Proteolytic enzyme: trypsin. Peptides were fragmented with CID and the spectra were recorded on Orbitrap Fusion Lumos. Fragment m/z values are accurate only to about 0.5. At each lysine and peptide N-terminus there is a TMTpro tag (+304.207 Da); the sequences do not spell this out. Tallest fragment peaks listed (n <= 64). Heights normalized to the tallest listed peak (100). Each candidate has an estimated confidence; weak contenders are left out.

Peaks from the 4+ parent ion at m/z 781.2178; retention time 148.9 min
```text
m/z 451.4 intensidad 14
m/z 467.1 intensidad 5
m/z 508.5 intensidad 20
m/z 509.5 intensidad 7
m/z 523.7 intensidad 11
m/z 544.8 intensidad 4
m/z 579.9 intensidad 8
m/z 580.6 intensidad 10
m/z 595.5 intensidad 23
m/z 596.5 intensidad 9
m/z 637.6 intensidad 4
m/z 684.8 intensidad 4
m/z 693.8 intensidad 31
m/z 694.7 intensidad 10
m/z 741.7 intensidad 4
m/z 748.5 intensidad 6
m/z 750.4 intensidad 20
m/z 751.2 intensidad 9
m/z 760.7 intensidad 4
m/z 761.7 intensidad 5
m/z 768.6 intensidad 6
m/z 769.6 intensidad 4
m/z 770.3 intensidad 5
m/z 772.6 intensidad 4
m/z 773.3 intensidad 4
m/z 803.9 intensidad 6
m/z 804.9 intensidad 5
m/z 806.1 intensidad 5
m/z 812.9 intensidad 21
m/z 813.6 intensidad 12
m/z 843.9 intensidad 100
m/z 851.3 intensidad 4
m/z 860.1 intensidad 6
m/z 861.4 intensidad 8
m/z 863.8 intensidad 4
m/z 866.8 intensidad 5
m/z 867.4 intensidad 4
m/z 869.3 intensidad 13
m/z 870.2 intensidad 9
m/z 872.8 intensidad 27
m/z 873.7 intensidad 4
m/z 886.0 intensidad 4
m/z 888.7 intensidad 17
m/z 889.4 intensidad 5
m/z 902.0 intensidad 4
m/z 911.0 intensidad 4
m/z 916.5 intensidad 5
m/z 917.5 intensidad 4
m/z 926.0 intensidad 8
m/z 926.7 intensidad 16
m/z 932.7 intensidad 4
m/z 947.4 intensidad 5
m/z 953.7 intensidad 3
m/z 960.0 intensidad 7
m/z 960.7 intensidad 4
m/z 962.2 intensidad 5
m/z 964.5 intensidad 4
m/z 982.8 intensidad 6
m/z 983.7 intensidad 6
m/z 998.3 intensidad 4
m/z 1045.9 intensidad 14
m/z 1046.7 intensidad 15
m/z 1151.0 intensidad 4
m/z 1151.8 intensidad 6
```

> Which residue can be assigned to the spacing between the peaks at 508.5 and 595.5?
The match is serine (S): gap 87.0, residue mass 87.0.

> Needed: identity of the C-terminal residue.
Lysine [K].

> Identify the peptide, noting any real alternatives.
1. QVVSTLLINIIPEDHIPLNLSGK [near certain]

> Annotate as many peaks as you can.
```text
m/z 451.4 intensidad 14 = y1
m/z 467.1 intensidad 5 = ?
m/z 508.5 intensidad 20 = y2
m/z 509.5 intensidad 7 = y2 isotope
m/z 523.7 intensidad 11 = b7++
m/z 544.8 intensidad 4 = ?
m/z 579.9 intensidad 8 = ?
m/z 580.6 intensidad 10 = ?
m/z 595.5 intensidad 23 = y3
m/z 596.5 intensidad 9 = y3 isotope
m/z 637.6 intensidad 4 = ?
m/z 684.8 intensidad 4 = ?
m/z 693.8 intensidad 31 = ?
m/z 694.7 intensidad 10 = ?
m/z 741.7 intensidad 4 = ?
m/z 748.5 intensidad 6 = ?
m/z 750.4 intensidad 20 = b11++
m/z 751.2 intensidad 9 = ?
m/z 760.7 intensidad 4 = ?
m/z 761.7 intensidad 5 = ?
m/z 768.6 intensidad 6 = ?
m/z 769.6 intensidad 4 = ?
m/z 770.3 intensidad 5 = ?
m/z 772.6 intensidad 4 = ?
m/z 773.3 intensidad 4 = ?
m/z 803.9 intensidad 6 = ?
m/z 804.9 intensidad 5 = ?
m/z 806.1 intensidad 5 = ?
m/z 812.9 intensidad 21 = y12++
m/z 813.6 intensidad 12 = ?
m/z 843.9 intensidad 100 = ?
m/z 851.3 intensidad 4 = ?
m/z 860.1 intensidad 6 = ?
m/z 861.4 intensidad 8 = ?
m/z 863.8 intensidad 4 = ?
m/z 866.8 intensidad 5 = ?
m/z 867.4 intensidad 4 = ?
m/z 869.3 intensidad 13 = y13++
m/z 870.2 intensidad 9 = ?
m/z 872.8 intensidad 27 = ?
m/z 873.7 intensidad 4 = ?
m/z 886.0 intensidad 4 = ?
m/z 888.7 intensidad 17 = ?
m/z 889.4 intensidad 5 = ?
m/z 902.0 intensidad 4 = ?
m/z 911.0 intensidad 4 = ?
m/z 916.5 intensidad 5 = ?
m/z 917.5 intensidad 4 = ?
m/z 926.0 intensidad 8 = ?
m/z 926.7 intensidad 16 = ?
m/z 932.7 intensidad 4 = b6
m/z 947.4 intensidad 5 = ?
m/z 953.7 intensidad 3 = ?
m/z 960.0 intensidad 7 = ?
m/z 960.7 intensidad 4 = ?
m/z 962.2 intensidad 5 = ?
m/z 964.5 intensidad 4 = ?
m/z 982.8 intensidad 6 = y15++
m/z 983.7 intensidad 6 = ?
m/z 998.3 intensidad 4 = ?
m/z 1045.9 intensidad 14 = b7 or b16++
m/z 1046.7 intensidad 15 = ?
m/z 1151.0 intensidad 4 = ?
m/z 1151.8 intensidad 6 = ?
```